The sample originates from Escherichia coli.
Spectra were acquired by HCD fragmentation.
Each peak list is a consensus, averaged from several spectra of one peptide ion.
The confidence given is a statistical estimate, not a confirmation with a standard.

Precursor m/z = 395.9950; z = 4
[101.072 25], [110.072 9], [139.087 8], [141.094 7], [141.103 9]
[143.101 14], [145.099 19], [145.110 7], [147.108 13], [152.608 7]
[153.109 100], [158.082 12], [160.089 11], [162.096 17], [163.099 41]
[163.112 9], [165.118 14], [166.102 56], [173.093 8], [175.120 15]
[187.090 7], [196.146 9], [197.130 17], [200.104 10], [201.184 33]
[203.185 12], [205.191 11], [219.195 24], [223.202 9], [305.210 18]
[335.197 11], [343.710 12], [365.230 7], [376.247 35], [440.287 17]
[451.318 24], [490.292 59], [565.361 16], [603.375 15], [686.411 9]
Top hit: (itraq8)-ANLTAQINK(itraq8)
Estimated confidence: 99%
PTMs: an iTRAQ 8-plex tag on the N-terminus and an iTRAQ 8-plex tag on K9; Elemental formula: C55[13C]14H121N19[15N]2O20; Cleavages seen: 5 of 8; Protein: Small ribosomal subunit protein bS20 (rpsT, P0A7U7); Order not fixed by the main ion series: T4-I7
Fragment assignments:
m/z 451.32: y1 +K(itraq8)
m/z 565.36: y2 +N
m/z 376.25: b1 +(itraq8)-A
m/z 490.29: b2 +N
m/z 603.38: b3 +L
m/z 686.41: b4-H2O
m/z 101.07: immonium Q
m/z 305.21: cleaved tag